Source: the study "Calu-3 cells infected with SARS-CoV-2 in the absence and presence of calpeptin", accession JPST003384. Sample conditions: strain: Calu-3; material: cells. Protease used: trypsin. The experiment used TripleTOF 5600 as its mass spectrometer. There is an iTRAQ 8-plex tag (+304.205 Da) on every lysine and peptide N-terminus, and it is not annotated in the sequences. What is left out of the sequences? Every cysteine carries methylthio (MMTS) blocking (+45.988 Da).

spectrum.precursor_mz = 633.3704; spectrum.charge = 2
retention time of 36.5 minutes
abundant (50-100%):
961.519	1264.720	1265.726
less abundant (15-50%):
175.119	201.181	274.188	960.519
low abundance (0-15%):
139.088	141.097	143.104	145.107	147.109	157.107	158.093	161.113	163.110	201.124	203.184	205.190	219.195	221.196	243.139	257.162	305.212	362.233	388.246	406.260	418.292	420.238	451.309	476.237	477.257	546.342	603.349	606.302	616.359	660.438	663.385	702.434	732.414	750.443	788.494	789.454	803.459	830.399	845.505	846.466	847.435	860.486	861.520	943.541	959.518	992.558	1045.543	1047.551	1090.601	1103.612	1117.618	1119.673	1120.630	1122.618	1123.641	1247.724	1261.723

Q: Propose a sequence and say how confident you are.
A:
* TGTVSLEVR	firm

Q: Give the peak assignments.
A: y1-NH3 = 158.093, y1 = 175.119, y2-NH3 = 257.162, y2 = 274.188, whole tag = 305.212, b1 = 406.260, y5 = 603.349, b5-H2O = 732.414, y7 = 803.459, b6-H2O = 845.505, y8 = 860.486, b7 = 992.558

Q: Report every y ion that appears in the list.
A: y1, y2, y5, y7 and y8.

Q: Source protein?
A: Fatty acid synthase (FASN, P49327), residues 928 to 936.

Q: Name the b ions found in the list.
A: b1 and b7.

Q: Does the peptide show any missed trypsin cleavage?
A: None were missed.